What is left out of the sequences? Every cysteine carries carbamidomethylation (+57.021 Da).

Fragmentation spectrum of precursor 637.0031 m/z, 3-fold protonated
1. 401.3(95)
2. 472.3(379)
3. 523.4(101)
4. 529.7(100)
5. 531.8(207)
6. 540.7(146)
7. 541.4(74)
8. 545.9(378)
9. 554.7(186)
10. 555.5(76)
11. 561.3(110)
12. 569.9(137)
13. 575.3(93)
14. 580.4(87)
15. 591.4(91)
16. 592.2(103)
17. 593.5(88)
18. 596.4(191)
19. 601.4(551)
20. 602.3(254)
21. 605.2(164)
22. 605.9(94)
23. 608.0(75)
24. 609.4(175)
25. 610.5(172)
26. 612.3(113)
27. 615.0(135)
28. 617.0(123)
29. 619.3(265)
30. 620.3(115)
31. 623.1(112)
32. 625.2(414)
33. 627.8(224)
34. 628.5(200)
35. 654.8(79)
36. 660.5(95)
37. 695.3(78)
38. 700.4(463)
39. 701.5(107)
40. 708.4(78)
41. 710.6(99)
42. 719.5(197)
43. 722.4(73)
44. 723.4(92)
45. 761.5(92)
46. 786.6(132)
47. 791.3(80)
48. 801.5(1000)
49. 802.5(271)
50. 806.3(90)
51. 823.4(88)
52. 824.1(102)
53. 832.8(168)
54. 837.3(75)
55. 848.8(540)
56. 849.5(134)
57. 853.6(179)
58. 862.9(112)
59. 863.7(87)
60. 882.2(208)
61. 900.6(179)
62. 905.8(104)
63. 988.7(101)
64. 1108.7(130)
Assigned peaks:
472.3  y4
601.4  y5 +E
700.4  y6 +V
801.5  y7 +T
900.6  y8 +V
561.3  b5
708.4  b6 +F
837.3  b7 +E
1108.7  b10 +ATV
554.7  b10 2+
654.8  b12 2+ +TV
719.5  b13 2+ +E
882.2  b16 2+ +PEV
722.4  y13-H2O 2+
545.9  b10-H2O 2+
710.6  b13-H2O 2+
602.3  y5 iso1
701.5  y6 iso1
802.5  y7 iso1
Likeliest peptide: GKDFIFEATVTVEPEVK
Conf.: 0.99
Close rivals: none in contention
Monoisotopic mass: 1907.9880 Da
Error: -0.3 ppm
Bond coverage: 9 of 16
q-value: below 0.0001
Source protein: Trigger factor (tig, A6QHK9)
Position in protein: 101-117
Organism: Staphylococcus aureus
Precursor neutral mass: 1907.987 Da
Residues the ladder does not order: G1-I5, A8-T9, P14-V16

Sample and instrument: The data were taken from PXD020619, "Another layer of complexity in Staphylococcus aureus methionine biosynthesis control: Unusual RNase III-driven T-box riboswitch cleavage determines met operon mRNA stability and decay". The sample originates from Staphylococcus aureus subsp. aureus str. Newman. Experimental condition: strain: Newman; material: cells; medium: chemically defined medium without methionine; treatment: methionine addition after methionine deprivation; dose: 10 mM methionine; time: 60 min after methionine addition; method: Orbitrap Elite, label-free. Proteolysis: trypsin. The peptide ions were fragmented by CID. The fragment scans are low resolution (about ±0.5 m/z).